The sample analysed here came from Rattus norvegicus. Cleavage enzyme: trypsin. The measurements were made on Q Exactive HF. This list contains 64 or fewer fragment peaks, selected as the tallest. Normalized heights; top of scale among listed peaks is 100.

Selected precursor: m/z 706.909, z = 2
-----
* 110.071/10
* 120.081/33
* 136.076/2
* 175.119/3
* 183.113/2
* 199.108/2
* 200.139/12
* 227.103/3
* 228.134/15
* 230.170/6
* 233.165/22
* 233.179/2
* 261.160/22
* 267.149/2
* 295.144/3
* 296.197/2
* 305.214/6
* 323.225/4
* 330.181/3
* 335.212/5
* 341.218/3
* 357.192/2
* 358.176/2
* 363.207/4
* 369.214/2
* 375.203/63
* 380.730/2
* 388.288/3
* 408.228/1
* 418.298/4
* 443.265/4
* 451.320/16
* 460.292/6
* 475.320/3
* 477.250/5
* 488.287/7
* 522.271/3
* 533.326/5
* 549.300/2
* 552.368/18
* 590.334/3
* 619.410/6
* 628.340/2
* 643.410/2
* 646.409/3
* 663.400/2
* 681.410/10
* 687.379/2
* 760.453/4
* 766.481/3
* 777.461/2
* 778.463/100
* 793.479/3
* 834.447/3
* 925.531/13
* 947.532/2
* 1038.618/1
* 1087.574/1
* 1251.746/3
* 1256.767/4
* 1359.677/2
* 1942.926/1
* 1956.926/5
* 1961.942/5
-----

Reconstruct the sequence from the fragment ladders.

The precursor at m/z 706.909, charge 2+, has a neutral mass of 1411.803 Da.

The y ions, taken from the C-terminus, build up from water plus a proton (19.018):
y1 451.320: +432.302 = K(+304.21)
y2 552.368: +101.048 = T
y3 681.410: +129.042 = E
y4 778.463: +97.053 = P
y5 925.531: +147.068 = F
y6 1038.618: +113.087 = L/I
The whole peptide (MH+) lies 374.19 above the last y ion, matching a stretch of undetermined residues

In the b series, reading runs from the N-terminus and begins at a proton (1.007):
b2 261.160: +260.153 = a gap that fits F + L/I (order open)
b3 375.203: +114.043 = N
b4 488.287: +113.084 = L/I

These steps get as far as {260.153}NLFPETK[+304.2071], leaving the gaps open. I and L are not distinguished.

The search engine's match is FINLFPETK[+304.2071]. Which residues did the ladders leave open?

FI weighs 260.152, for the gap of 260.153.
The peptide's calculated mass is 1411.804 Da.

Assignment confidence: very high, 99%
Peak assignments: 778.463 = y4, 375.203 = b3, 120.081 = imm(F), 233.165 = a2, 261.160 = b2, 552.368 = y2, 451.320 = y1, 228.134 = IN internal, 925.531 = y5, 200.139 = IN-28 internal, 681.410 = y3, 488.287 = b4, 460.292 = a4, 305.214 = whole tag, 760.453 = y4-18, 341.218 = INL internal, 227.103 = PE internal, 199.108 = PE-28 internal, 358.176 = b3-17, 663.400 = y3-18, 357.192 = b3-18, 380.730 = y4-18(2+), 1038.618 = y6